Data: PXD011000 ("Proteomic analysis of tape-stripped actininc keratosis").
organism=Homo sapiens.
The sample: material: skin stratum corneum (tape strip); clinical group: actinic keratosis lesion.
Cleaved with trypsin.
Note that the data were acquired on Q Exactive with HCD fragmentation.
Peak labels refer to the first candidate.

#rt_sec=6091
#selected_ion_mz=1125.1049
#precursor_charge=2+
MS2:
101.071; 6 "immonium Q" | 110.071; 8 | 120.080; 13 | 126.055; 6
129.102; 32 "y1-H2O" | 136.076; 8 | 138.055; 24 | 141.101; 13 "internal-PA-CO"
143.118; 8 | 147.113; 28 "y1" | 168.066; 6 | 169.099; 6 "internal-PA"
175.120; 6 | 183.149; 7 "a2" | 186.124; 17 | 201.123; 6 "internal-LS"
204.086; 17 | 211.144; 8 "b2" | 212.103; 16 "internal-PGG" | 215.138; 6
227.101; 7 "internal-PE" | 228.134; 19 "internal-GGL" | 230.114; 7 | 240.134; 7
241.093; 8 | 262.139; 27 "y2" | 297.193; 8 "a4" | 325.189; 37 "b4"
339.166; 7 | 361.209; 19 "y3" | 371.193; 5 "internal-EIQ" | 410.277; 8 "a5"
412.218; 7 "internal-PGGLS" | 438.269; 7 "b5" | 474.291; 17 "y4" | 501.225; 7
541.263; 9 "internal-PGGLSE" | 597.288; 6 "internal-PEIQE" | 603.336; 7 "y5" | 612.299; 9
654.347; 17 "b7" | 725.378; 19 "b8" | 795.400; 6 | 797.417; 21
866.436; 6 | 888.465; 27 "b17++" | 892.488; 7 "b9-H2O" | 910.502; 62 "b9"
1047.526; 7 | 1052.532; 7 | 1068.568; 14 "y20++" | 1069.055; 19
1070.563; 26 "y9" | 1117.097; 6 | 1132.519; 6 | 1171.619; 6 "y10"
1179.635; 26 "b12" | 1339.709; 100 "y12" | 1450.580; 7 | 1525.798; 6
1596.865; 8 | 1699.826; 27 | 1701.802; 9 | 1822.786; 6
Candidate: IPGGLSEAK(+57.02)PATPEIQEIVDK
How sure: probable
Formula: C99H165N25O34 | Calculated monoisotopic mass: 2248.1951 Da | Order taken from the database: S6-E7, P10-A11, P13-Q16